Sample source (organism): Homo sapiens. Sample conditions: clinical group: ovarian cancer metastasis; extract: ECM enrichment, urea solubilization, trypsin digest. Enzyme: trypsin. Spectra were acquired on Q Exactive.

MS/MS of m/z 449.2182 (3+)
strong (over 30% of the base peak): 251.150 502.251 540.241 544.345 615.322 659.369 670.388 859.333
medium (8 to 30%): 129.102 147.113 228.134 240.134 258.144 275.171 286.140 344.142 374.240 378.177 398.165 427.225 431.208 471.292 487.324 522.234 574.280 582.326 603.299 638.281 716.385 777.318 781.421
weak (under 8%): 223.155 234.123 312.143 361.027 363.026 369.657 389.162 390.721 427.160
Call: LHSSDM[+15.9949]N[+0.9840]GLVQK
Confidence: 99%
Mods: oxidation on M6 and deamidation on N7 | Calculated monoisotopic mass: 1344.6344 Da | Error: -1.2 ppm | Matched intensity: 49% | Protein: Laminin subunit alpha-4 (LAMA4, Q16363) | Position in protein: 608-619 | Taxon: Homo sapiens | Neutral mass: 1344.633 Da
Peaks accounted for: 129.10 y1-18; 147.11 y1; 223.16 a2; 228.13 VQ internal; 251.15 b2; 258.14 y2-17; 275.17 y2; 286.14 N[+0.9840]GL internal; 344.14 b6^2; 374.24 y3; 427.16 HSSD internal; 487.32 y4; 522.23 b5-18; 540.24 b5; 544.35 y5; 659.37 y6; 859.33 b8